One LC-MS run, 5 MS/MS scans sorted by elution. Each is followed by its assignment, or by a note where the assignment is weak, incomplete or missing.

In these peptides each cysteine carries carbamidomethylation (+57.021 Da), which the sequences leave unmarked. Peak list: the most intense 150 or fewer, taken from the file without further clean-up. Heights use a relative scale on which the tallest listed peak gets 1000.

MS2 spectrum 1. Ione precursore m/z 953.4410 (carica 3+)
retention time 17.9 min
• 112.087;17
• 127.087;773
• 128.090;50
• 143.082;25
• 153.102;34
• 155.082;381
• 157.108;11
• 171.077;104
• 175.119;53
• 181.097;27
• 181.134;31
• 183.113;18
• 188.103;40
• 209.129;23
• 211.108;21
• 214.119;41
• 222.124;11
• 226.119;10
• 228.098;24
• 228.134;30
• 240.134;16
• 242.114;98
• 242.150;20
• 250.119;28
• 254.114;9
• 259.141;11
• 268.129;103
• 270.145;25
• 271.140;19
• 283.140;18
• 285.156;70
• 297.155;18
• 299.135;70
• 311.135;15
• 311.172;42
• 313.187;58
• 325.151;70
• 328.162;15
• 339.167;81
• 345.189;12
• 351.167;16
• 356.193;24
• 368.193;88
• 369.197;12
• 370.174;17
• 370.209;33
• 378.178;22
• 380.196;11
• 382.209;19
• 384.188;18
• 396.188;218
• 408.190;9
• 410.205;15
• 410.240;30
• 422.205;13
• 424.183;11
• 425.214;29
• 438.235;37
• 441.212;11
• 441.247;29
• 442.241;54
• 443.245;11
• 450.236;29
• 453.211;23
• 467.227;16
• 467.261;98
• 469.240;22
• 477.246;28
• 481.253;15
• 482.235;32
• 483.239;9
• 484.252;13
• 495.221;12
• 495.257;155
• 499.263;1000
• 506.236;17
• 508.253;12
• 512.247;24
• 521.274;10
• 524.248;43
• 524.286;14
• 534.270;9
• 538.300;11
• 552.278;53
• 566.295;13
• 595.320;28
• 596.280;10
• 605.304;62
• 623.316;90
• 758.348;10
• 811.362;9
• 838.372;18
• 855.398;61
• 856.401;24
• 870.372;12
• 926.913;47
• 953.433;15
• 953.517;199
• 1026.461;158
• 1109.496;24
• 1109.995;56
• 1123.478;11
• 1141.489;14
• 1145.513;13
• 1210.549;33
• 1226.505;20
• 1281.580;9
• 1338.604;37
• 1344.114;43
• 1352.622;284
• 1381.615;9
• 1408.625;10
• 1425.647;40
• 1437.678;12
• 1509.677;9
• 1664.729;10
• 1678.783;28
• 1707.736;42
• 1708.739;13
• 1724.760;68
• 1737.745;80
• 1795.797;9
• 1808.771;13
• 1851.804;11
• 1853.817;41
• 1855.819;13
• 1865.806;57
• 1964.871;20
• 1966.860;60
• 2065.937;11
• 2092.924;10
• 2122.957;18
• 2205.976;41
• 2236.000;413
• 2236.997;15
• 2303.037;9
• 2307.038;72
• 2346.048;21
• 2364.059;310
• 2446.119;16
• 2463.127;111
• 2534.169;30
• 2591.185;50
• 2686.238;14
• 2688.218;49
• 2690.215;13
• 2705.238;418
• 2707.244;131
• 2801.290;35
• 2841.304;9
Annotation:
mz,ion
175.119,y(1)
345.189,y(3)
442.241,y(4)
499.263,y(5)
351.167,y(7)^2
758.348,y(8)
855.398,y(9)
1026.461,y(11)
1141.489,y(12)
1425.647,y(15)
1724.760,y(18)
1795.797,y(19)
926.913,y(20)^2
1966.860,y(21)
2065.937,y(22)
2122.957,y(23)
2236.000,y(24)
2307.038,y(25)
2364.059,y(26)
2463.127,y(27)
2534.169,y(28)
2591.185,y(29)
1352.622,y(30)^2
2801.290,y(31)
155.082,b(2)
268.129,b(3)
325.151,b(4)
396.188,b(5)
495.257,b(6)
552.278,b(7)
623.316,b(8)
157.108,y(1)-18
328.162,y(3)-17
425.214,y(4)-17
482.235,y(5)-17
596.280,y(6)-18
299.135,y(6)-17^2
838.372,y(9)-17
1123.478,y(12)-18
1408.625,y(15)-17
1707.736,y(18)-17
1109.496,y(24)-18^2
1109.995,y(24)-17^2
1145.513,y(25)-17^2
2346.048,y(26)-18
2446.119,y(27)-17
2686.238,y(30)-18
1344.114,y(30)-17^2
250.119,b(3)-18
378.178,b(5)-18
477.246,b(6)-18
534.270,b(7)-18
605.304,b(8)-18
127.087,a(2)
240.134,a(3)
297.155,a(4)
368.193,a(5)
467.261,a(6)
524.286,a(7)
595.320,a(8)
143.082,int P(ox)G-28
171.077,int P(ox)G
183.113,int PP(ox)-28
211.108,int PP(ox)
214.119,int VN
228.134,int GAV
242.114,int P(ox)GA
270.145,int P(ox)GV
271.140,int GVN
285.156,int GAVG
339.167,int PP(ox)GA
384.188,int P(ox)GVN
438.235,int PP(ox)GAV
441.212,int P(ox)GVNG
469.240,int P(ox)GAVGA
512.247,int P(ox)GVNGA
112.087,imm R-17
128.090,a(2)+i
369.197,a(5)+i
443.245,y(4)+i
483.239,y(5)-17+i
856.401,y(9)+i
1708.739,y(18)-17+i
2236.997,y(24)+i
Peptide call: GPP(ox)GAVGAP(ox)GVNGAP(ox)GEAGRDGNPGSDGPP(ox)GR (leaning)
Observed mass: 2857.301 Da

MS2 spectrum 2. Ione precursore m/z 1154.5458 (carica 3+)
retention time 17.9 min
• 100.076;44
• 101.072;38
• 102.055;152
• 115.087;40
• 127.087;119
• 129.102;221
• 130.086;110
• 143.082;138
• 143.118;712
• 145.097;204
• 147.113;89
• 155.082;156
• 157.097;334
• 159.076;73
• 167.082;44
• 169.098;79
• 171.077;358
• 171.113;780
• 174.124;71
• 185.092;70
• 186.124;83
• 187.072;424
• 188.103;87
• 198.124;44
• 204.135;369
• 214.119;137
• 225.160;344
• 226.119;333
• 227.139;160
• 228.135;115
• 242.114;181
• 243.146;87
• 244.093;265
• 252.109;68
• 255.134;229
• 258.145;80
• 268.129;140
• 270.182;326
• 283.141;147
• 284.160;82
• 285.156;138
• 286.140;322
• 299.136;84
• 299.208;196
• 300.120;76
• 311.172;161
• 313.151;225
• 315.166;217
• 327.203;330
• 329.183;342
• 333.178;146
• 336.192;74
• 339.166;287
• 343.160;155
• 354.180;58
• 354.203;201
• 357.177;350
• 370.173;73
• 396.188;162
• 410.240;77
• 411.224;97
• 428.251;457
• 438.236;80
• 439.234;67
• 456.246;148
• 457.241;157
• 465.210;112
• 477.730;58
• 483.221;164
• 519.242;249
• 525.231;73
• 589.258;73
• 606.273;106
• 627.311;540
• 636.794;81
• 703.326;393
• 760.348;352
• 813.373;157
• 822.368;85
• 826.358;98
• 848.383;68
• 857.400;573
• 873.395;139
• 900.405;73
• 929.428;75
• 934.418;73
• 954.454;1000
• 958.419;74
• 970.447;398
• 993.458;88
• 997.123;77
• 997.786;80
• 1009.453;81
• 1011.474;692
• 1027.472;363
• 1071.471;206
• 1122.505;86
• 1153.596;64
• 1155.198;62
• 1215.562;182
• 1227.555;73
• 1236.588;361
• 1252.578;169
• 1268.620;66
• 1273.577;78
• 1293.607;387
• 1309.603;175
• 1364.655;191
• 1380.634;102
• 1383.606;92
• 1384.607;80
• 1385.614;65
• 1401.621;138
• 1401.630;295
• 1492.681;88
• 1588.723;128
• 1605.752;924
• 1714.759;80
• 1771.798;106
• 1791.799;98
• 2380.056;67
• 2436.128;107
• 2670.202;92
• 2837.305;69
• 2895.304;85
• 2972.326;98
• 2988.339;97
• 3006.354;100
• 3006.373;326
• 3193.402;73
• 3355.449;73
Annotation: none
Peptide call: no peptide assigned
Observed mass: 3460.616 Da

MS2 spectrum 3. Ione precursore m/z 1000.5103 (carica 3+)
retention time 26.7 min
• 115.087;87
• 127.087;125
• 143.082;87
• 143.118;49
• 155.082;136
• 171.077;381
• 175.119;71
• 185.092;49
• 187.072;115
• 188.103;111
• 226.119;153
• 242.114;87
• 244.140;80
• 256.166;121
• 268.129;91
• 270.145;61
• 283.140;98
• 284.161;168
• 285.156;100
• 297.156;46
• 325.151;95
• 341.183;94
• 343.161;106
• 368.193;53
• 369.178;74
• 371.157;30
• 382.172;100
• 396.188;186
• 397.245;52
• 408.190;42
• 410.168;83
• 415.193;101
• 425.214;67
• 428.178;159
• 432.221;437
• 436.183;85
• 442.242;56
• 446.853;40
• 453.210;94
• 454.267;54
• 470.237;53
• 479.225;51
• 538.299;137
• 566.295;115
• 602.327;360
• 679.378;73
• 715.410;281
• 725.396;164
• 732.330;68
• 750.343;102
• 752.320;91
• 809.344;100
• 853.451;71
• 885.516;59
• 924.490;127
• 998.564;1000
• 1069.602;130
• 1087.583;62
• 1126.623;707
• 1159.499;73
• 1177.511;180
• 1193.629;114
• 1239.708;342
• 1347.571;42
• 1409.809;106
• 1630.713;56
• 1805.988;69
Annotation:
mz,ion
175.119,y(1)
432.221,y(4)
602.327,y(6)
715.410,y(7)
885.516,y(9)
998.564,y(10)
1069.602,y(11)
1126.623,y(12)
1239.708,y(13)
1409.809,y(15)
155.082,b(2)
242.114,b(3)
428.178,b(5)
244.140,y(2)-18
415.193,y(4)-17
410.168,b(5)-18
752.320,b(9)-18
809.344,b(10)-18
1177.511,b(14)-18
1347.571,b(16)-18
1630.713,b(19)-17
127.087,a(2)
143.082,int P(ox)G-28
171.077,int P(ox)G
185.092,int PS
187.072,int GE
226.119,int PQ
268.129,int GPP(ox)
283.140,int GPQ
284.161,int P(ox)GI
325.151,int GPP(ox)G
341.183,int GLP(ox)G
343.161,int P(ox)GTA
369.178,int PP(ox)GT
371.157,int PSGE
396.188,int P(ox)GPQ
397.245,int P(ox)GIL
453.210,int P(ox)GPQG
454.267,int P(ox)GILG
566.295,int P(ox)GPQGL
Peptide call: GPSGEP(ox)GTAGPP(ox)GTP(ox)GPQGLLGAP(ox)GILGLP(ox)GSR (doubtful)
Observed mass: 2998.509 Da

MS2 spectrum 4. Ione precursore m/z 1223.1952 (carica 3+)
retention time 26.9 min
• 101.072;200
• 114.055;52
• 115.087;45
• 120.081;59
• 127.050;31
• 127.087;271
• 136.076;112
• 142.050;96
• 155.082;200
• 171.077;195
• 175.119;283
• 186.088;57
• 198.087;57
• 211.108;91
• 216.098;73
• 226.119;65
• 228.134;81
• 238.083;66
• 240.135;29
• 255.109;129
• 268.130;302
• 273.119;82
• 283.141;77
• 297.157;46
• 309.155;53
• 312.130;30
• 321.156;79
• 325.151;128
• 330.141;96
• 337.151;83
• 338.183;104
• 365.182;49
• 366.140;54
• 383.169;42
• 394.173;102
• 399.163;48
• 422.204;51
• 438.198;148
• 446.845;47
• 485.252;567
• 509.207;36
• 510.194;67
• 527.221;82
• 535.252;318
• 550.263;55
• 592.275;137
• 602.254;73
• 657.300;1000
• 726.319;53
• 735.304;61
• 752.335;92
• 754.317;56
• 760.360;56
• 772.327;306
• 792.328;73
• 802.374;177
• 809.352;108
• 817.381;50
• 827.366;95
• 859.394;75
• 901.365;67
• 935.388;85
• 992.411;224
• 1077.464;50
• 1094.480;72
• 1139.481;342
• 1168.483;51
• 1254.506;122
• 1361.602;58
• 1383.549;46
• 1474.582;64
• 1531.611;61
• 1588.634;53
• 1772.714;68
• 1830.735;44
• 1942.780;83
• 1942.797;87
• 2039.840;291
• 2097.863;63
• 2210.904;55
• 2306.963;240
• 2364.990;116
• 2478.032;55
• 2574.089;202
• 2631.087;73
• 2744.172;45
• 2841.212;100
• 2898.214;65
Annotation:
mz,ion
175.119,y(1)
338.183,y(2)
485.252,y(3)
657.300,y(5)
772.327,y(6)
935.388,y(7)
992.411,y(8)
1139.481,y(9)
1254.506,y(10)
1474.582,y(12)
1531.611,y(13)
1588.634,y(14)
1772.714,y(16)
1942.780,y(18)
2039.840,y(19)
2306.963,y(22)
2574.089,y(25)
2631.087,y(26)
2744.172,y(27)
2841.212,y(28)
2898.214,y(29)
273.119,b(3)
330.141,b(4)
602.254,b(7)
827.366,b(10)
1094.480,b(13)
1361.602,b(16)
321.156,y(2)-17
754.317,y(6)-18
127.050,b(2)-18
255.109,b(3)-18
312.130,b(4)-18
399.163,b(5)-18
527.221,b(6)-18
752.335,b(9)-18
809.352,b(10)-18
1077.464,b(13)-17
127.087,int GP-28
155.082,int GP
171.077,int P(ox)G
186.088,int QG
198.087,int SQ-18
211.108,int PP(ox)
216.098,int SQ
226.119,int GPA
268.130,int GPP(ox)
283.141,int QGP
325.151,int GPP(ox)G
365.182,int PP(ox)GP
422.204,int PGPP(ox)G
438.198,int P(ox)GPP(ox)G
535.252,int PP(ox)GPP(ox)G
101.072,imm Q
120.081,imm F
136.076,imm Y
Peptide call: GSQGSQGPAGPP(ox)GPP(ox)GP(ox)PGPP(ox)GPSGGGYDFGYDGDFYR (doubtful); else GSQGSQGPAGPP(ox)GP(ox)PGPP(ox)GPP(ox)GPSGGGYDFGYDGDFYR (doubtful)
The peaks do not settle the modification site.
Observed mass: 3666.564 Da

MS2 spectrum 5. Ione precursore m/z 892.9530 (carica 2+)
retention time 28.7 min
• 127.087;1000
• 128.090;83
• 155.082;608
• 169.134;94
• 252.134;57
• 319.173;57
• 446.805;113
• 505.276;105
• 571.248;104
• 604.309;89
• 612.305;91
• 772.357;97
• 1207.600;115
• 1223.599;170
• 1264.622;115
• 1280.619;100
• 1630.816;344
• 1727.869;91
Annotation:
mz,ion
319.173,y(3)
772.357,y(8)
1223.599,y(13)
612.305,y(13)^2
1280.619,y(14)
1630.816,y(18)
1727.869,y(19)
155.082,b(2)
252.134,b(3)
505.276,b(6)
127.087,a(2)
128.090,a(2)+i
Peptide call: GPPGPVGPP(ox)GLAGPP(ox)GESGR (doubtful)
Observed mass: 1783.891 Da

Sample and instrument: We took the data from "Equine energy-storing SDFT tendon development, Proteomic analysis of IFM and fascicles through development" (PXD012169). Origin (species): Equus caballus. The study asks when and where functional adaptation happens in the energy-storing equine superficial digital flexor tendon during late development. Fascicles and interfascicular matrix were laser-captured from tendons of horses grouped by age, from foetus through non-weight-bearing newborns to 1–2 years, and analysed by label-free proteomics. Laser capture microdissection of frozen SDFT sections; RapiGest solubilisation, trypsin digestion; UltiMate 3000 nanoLC on a 1 h gradient coupled to Q Exactive; label-free quantification in PEAKS. The sample: material: superficial digital flexor tendon fascicles; time: 0 days (not weight-bearing). The protein sample was treated with trypsin for digestion. Data acquired on Q Exactive.